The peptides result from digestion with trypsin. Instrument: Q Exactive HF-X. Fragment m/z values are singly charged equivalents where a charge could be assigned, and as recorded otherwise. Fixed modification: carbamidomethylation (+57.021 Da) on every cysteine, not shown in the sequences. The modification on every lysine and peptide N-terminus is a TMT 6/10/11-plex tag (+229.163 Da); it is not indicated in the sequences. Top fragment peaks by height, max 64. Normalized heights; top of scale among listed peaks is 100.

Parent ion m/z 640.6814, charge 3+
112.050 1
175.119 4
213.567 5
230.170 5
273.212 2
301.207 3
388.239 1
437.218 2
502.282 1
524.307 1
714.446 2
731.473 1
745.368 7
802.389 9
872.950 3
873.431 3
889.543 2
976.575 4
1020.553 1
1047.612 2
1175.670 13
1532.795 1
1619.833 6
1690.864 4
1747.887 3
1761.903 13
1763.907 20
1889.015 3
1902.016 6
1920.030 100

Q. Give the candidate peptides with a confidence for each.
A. ASGGQDGAASSAGAAKR, almost certain

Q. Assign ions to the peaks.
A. 175.119 -> y1 | 230.170 -> cleaved tag | 273.212 -> a1 | 301.207 -> b1 | 388.239 -> b2 | 502.282 -> b4 | 524.307 -> y9^2+ | 714.446 -> y5-NH3 | 731.473 -> y5 | 745.368 -> b6 | 802.389 -> b7 | 873.431 -> b8 | 889.543 -> y7 | 976.575 -> y8 | 1047.612 -> y9 | 1175.670 -> y11 | 1532.795 -> y15 | 1619.833 -> y16 | 1920.030 -> p

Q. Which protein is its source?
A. Nucleolar pre-ribosomal-associated protein 1 (URB1, O60287), residues 8 to 24.

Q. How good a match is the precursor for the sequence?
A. With a calculated m/z of 640.6815, the error comes to -0.1 ppm.

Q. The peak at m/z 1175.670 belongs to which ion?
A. m/z 1175.670 is identified as y11, representing the last 11 residues (GAASSAGAAKR), charge 1+.